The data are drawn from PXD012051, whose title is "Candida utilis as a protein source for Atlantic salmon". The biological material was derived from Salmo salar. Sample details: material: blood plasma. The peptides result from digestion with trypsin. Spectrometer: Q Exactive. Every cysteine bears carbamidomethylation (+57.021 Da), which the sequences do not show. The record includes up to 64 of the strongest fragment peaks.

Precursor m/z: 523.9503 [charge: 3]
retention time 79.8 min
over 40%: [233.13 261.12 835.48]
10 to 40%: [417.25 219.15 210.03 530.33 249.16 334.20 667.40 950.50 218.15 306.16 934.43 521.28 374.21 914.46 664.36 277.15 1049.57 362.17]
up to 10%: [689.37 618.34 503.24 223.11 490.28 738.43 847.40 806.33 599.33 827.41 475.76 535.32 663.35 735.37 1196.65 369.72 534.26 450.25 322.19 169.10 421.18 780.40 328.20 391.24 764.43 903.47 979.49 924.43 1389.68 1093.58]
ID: PYIFVDPAHIAQAK (secure, 99%)
Modified residues: none
Formula: C75H112N18O19
Monoisotopic mass: 1568.8351 Da
Explained intensity: 74%
Cleavages seen: 10 of 13
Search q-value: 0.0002
Observed mass: 1568.829 Da
Order not fixed by the main ion series: P1-Y2, A11-Q12, A13-K14
Ions assigned: 218.15: y(2); 417.25: y(4); 530.33: y(5); 667.40: y(6); 334.20: y(6)^2; 738.43: y(7); 369.72: y(7)^2; 835.48: y(8); 950.50: y(9); 475.76: y(9)^2; 1049.57: y(10); 1196.65: y(11); 261.12: b(2); 374.21: b(3); 521.28: b(4); 735.37: b(6); 903.47: b(8); 328.20: y(3)-18; 233.13: a(2); 169.10: int. PA; 249.16: int. YI-28; 277.15: int. YI; 306.16: int. PAH; 322.19: int. AHI; 362.17: int. FVD; 421.18: int. DPAH; 450.25: int. HIAQ; 490.28: int. PAHIA; 618.34: int. PAHIAQ